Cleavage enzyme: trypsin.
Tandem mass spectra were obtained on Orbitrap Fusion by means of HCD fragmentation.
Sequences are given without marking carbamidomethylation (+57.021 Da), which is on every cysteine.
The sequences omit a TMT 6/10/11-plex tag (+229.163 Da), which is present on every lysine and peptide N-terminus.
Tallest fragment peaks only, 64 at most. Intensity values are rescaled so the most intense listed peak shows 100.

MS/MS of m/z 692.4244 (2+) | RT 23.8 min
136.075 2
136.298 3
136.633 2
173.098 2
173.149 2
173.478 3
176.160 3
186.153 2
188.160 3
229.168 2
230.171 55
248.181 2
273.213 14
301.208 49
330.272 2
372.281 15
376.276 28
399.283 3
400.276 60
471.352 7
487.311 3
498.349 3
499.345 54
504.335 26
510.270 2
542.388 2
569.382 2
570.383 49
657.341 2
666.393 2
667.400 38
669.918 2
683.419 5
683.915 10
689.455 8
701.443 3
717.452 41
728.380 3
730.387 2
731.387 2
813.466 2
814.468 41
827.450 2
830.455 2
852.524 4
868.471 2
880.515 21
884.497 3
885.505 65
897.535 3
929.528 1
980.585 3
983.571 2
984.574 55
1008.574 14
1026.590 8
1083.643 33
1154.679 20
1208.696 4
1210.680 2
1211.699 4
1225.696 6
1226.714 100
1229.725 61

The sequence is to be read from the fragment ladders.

The precursor appears at m/z 692.4244 with charge 2+; its neutral mass is 1382.834 Da.

Reading the y ions from the C-terminus, with water plus a proton (19.018) as the start:
y1 376.276: +357.258 = K(+229.16)
y2 504.335: +128.059 = Q
y3 667.400: +163.065 = Y
y4 814.468: +147.068 = F
y5 885.505: +71.037 = A
y6 984.574: +99.069 = V
y7 1083.643: +99.069 = V
Intact peptide (MH+) less the final y ion: 300.20 = A with the terminal +229.16

b series, N-terminal end first, starting from the mass of a proton (1.007):
b1 301.208: +300.201 = A with the terminal +229.16
b2 400.276: +99.068 = V
b3 499.345: +99.069 = V
b4 570.383: +71.038 = A
b5 717.452: +147.069 = F
b6 880.515: +163.063 = Y
b7 1008.574: +128.059 = Q
End of the b ladder to MH+ - H2O: 357.26 = K(+229.16)

Assigned peptide AVVAFYQK, theoretical mass 1382.833 Da.

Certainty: firm
Annotated peaks: Imm-Y (136.08), whole tag (230.17), a1 (273.21), b1 (301.21), a2 (372.28), y1 (376.28), b2 (400.28), a3 (471.35), y2-NH3 (487.31), b3 (499.35), y2 (504.34), a4 (542.39), b4 (570.38), y3 (667.40), precursor-H2O++ (683.42), precursor-NH3++ (683.92), a5 (689.46), b5 (717.45), y4 (814.47), a6 (852.52), y5-NH3 (868.47), b6 (880.52), y5 (885.51), a7 (980.59), y6 (984.57), b7 (1008.57), y7 (1083.64)